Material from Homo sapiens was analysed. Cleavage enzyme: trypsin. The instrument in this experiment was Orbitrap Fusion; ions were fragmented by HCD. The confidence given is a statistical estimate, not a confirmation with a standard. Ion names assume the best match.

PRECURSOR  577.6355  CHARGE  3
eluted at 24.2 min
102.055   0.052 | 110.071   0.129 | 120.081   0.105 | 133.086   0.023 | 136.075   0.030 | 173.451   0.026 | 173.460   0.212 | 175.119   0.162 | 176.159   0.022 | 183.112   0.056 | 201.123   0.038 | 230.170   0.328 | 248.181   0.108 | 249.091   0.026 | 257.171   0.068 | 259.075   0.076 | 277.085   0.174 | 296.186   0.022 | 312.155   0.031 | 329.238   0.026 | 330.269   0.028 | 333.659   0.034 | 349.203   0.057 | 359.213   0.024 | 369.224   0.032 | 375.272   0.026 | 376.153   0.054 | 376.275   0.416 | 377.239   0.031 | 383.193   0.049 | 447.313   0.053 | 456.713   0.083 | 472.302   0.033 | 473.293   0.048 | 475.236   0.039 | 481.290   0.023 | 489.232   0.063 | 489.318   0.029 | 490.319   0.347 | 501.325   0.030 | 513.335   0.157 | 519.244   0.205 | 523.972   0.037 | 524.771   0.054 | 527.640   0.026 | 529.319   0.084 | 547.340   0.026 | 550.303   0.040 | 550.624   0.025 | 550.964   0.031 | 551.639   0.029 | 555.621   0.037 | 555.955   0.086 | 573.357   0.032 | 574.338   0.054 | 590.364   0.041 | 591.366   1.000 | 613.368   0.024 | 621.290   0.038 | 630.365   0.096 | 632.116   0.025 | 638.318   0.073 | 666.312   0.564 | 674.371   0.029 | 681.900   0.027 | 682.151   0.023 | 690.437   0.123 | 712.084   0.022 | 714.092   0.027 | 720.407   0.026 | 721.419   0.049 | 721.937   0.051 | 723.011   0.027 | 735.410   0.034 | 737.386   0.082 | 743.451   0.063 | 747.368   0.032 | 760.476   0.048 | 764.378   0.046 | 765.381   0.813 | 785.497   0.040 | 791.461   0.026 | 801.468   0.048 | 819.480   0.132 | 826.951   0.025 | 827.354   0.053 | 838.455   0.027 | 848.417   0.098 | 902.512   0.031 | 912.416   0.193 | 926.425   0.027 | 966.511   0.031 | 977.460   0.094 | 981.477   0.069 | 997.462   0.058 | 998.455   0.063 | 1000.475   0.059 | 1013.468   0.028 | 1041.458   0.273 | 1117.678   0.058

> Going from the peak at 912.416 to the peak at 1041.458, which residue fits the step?
The difference is 129.042, which corresponds to glutamate (E), residue mass 129.043.

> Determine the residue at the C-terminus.
Lysine, symbol K.

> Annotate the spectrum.
- y1 +K(tmt), 376.275
- y2 +N, 490.319
- y3 +T, 591.366
- y3++, 296.186
- y4 +V, 690.437
- y5 +E, 819.480
- y6 +M(ox), 966.511
- b2 +(tmt)-C(cam)E, 519.244
- b3 +F, 666.312
- b4 +V, 765.381
- b5 +M(ox), 912.416
- b6 +E, 1041.458
- y2-NH3, 473.293
- y3-H2O, 573.357
- y3-NH3, 574.338
- y5-H2O, 801.468
- y6-CH4SO, 902.512
- b4-H2O, 747.368
- b5-CH4SO, 848.417
- b6-CH4SO, 977.460
- a3, 638.318
- a4, 737.386
- a6, 1013.468
- internal VT-H2O, 183.112
- internal VT, 201.123
- internal M(ox)E-CO, 249.091
- internal M(ox)E-H2O, 259.075
- internal M(ox)E, 277.085
- internal VM(ox)E, 376.153
- E immonium, 102.055
- F immonium, 120.081
- intact tag, 230.170

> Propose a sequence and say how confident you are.
(tmt)-C(cam)EFVM(ox)EVTNK(tmt) (prob. 99%)

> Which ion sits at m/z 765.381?
The annotation at m/z 765.381 is b4, which stands for the first 4 residues (CEFV), charge 1+.

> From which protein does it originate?
UTP--glucose-1-phosphate uridylyltransferase (UGP2, Q16851), residues 276 to 285.

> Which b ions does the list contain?
b2, b3, b4, b5 and b6.